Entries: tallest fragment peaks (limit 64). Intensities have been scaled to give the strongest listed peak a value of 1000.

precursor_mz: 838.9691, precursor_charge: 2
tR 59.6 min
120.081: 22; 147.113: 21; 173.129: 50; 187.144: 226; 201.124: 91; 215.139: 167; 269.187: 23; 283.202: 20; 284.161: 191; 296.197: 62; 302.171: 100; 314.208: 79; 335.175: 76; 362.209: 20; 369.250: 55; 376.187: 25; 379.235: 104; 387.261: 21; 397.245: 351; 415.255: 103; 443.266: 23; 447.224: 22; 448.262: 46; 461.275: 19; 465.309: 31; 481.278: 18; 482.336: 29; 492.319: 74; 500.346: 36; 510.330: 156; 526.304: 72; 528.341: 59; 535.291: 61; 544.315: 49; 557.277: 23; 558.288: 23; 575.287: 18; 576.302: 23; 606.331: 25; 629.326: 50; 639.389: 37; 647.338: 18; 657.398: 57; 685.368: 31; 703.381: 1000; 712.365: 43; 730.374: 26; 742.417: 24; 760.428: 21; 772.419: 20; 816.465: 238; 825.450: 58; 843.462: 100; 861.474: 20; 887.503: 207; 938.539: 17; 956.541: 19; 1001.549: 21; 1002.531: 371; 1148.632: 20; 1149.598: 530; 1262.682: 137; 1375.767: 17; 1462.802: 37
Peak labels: y1 +K = 147.113, y3 +GM = 335.175, y4 +L = 448.262, y5 +S = 535.291, y6 +A = 606.331, y7 +P = 703.381, y8 +I = 816.465, y9 +A = 887.503, y10 +N[Deamidated] = 1002.531, y11 +F = 1149.598, y12 +L = 1262.682, y13 +L = 1375.767, y14 +S = 1462.802, b2 +TI = 215.139, b3 +S = 302.171, b4 +L = 415.255, b5 +L = 528.341, b8 +FN[Deamidated]A = 861.474, y7-18 = 685.368, b3-18 = 284.161, b4-18 = 397.245, b5-18 = 510.330, b6-18 = 657.398, b7-18 = 772.419, b8-18 = 843.462, b9-18 = 956.541, a2 = 187.144, a4 = 387.261, a5 = 500.346, int(IS-28) = 173.129, int(IS) = 201.124, int(ISL-18) = 296.197, int(ISL) = 314.208, int(LFN[Deamidated]) = 376.187, int(LFN[Deamidated]A) = 447.224, int(SLLF) = 461.275, int(PASLGM) = 557.277, immonium F = 120.081
Proposed peptide: TISLLFN[Deamidated]AIPASLGMK (confidence 99%)
Modified residues: deamidation on N7
Chemical formula: C77H129N17O22S
Calculated mass: 1675.9219 Da
Share of listed intensity explained: 84%
From protein: Hydroperoxide isomerase ALOXE3 (ALOXE3, Q9BYJ1)
Protein's organism: Homo sapiens
Neutral mass: 1675.924 Da
Residues whose order the peaks leave open: T1-I2, G14-M15

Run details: Organism(s): Homo sapiens. The proteins had been digested by trypsin. The method of fragmentation was HCD.